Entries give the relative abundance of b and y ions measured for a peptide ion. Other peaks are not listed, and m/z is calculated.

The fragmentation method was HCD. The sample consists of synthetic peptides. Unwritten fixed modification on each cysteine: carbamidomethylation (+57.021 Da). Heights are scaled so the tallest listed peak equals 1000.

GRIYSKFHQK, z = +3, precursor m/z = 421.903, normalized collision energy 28
147.113/250 (y1)
206.619/70 (y3(2+))
214.130/180 (b2)
275.171/190 (y2)
280.153/230 (y4(2+))
327.214/230 (b3)
344.200/100 (y5(2+))
412.230/350 (y3)
426.740/130 (b7(2+))
469.248/50 (y7(2+))
490.277/370 (b4)
495.269/980 (b8(2+))
559.299/1000 (y4)
577.309/530 (b5)
687.394/110 (y5)
705.404/340 (b6)
774.426/90 (y6)
852.473/90 (b7)

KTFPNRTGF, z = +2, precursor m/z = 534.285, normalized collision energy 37
166.086/40 (y1)
223.108/10 (y2)
230.150/50 (b2)
346.180/100 (y6(2+))
377.218/30 (b3)
419.714/20 (y7(2+))
480.257/30 (y4)
594.299/80 (y5)
691.352/1000 (y6)
838.421/580 (y7)
939.468/560 (y8)

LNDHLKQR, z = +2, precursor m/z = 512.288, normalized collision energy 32
175.119/680 (y1)
228.134/140 (b2)
303.178/370 (y2)
341.211/970 (y5(2+))
343.161/140 (b3)
398.725/570 (y6(2+))
431.272/630 (y3)
455.746/1000 (y7(2+))
480.220/300 (b4)
544.357/570 (y4)
593.304/250 (b5)
681.415/470 (y5)
796.442/430 (y6)
910.485/170 (y7)

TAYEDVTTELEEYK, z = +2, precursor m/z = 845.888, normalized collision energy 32
147.113/170 (y1)
173.092/390 (b2)
310.176/280 (y2)
336.155/200 (b3)
439.219/170 (y3)
465.198/80 (b4)
568.261/270 (y4)
580.225/130 (b5)
679.293/50 (b6)
681.345/350 (y5)
759.846/50 (y12(2+))
810.388/270 (y6)
911.436/380 (y7)
1012.483/1000 (y8)
1111.552/320 (y9)
1226.579/640 (y10)
1355.621/500 (y11)
1518.685/220 (y12)